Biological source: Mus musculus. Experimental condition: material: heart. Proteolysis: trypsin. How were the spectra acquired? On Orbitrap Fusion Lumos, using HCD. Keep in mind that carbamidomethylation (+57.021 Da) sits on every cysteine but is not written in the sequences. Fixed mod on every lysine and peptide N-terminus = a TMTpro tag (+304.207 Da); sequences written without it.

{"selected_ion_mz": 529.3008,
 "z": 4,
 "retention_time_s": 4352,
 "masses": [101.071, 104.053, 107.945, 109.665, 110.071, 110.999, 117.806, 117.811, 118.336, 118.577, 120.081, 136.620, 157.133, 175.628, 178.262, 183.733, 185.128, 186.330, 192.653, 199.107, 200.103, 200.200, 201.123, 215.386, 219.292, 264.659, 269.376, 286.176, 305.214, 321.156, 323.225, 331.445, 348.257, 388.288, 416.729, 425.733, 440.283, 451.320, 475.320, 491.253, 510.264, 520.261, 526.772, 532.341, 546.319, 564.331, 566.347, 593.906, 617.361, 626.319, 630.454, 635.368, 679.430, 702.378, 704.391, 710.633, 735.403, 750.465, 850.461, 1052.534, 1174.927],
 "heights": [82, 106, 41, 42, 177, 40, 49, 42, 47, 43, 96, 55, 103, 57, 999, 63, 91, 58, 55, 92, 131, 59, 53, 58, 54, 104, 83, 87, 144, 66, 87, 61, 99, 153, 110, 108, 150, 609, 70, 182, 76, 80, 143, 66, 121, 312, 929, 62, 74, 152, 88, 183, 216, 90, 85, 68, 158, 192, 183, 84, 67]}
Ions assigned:
y1 +K	451.320
y2 +D	566.347
y3 +L	679.430
y4 +A	750.465
b3 +GTT	564.331
b4 +A	635.368
b6 +SQ	850.461
b8 +MA	1052.534
b3-H2O	546.319
b4-H2O	617.361
b5-H2O	704.391
immonium Q	101.071
immonium M	104.053
tag ion	305.214
Candidates: {"GTTASQMAQALALDK": "confident"}
PTMs: only the fixed ones | Elemental formula: C78[13C]14H158N20[15N]4O29S | Monoisotopic mass: 2113.1698 Da | Measured neutral mass: 2113.174 Da